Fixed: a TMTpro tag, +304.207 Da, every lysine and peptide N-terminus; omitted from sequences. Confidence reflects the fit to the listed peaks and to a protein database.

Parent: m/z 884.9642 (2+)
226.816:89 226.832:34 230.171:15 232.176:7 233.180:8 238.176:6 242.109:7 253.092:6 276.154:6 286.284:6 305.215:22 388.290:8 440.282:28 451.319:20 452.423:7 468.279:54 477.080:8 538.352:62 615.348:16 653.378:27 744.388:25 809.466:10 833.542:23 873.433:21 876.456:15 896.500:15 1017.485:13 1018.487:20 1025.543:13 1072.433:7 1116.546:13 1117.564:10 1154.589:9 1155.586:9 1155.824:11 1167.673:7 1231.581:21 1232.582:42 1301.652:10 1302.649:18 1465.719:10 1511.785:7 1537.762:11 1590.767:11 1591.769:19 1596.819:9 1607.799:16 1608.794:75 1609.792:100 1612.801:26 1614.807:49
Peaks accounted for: intact tag = 305.215 | a1 = 440.282 | y1 = 451.319 | b1 = 468.279 | y2 = 538.352 | b2 = 615.348 | y3 = 653.378 | b3 = 744.388 | y5 = 809.466 | b4 = 873.433 | prec-NH3²⁺ = 876.456 | y6 = 896.500 | b6 = 1017.485 | y7 = 1025.543 | b7 = 1116.546 | y8 = 1154.589 | y8 M+1 = 1155.586 | b8 = 1231.581 | y9 = 1301.652
Peptide: YFEESGVDSK
Certainty: almost certain
Modifications: only the fixed ones | Formula: C67[13C]14H123N13[15N]4O26 | Precursor mass error: -2.1 ppm | Taxon: Bdellovibrio bacteriovorus

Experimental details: Origin (species): Bdellovibrio bacteriovorus HD100. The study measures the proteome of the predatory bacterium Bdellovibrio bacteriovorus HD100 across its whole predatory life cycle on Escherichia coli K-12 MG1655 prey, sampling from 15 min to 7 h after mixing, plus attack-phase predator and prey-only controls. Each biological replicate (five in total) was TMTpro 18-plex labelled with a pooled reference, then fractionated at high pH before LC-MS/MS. Sample details: strain: HD100 and K-12 MG1655; material: cell pellet; genotype: wild type; medium: Ca/HEPES buffer. The proteins were cleaved with trypsin. Spectra from Orbitrap Fusion Lumos.